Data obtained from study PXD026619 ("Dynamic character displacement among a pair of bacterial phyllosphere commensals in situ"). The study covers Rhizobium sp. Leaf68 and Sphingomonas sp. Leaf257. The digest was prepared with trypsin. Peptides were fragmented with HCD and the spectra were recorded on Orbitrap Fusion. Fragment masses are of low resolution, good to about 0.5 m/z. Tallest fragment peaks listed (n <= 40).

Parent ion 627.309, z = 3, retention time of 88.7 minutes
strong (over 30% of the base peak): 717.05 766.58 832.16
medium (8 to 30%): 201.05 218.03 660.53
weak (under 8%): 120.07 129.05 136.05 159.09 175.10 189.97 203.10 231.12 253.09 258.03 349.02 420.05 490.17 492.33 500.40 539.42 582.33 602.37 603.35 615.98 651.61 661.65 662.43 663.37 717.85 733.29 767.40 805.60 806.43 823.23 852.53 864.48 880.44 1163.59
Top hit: GC[Carbamidomethyl]MVIRPWGYGIWER (almost certain)
Formula: C86H126N24O20S2
Explained intensity: 81%
Bonds covered: 8 of 14
Measured neutral mass: 1878.905 Da
Residues the ladder does not order: G1-C2, I5-R6, P7-W8, G9-G11, W13-E14
Annotation:
y13^2+: 832.16
y12^2+: 766.58
y11^2+: 717.05
b2: 218.03
y10^2+ or y5: 660.53
b2-NH3: 201.05
b3: 349.02
y1: 175.10
a2: 189.97
imm Y: 136.05
imm W: 159.09
y3: 490.17
y4: 603.35
y7: 880.44
y9: 1163.59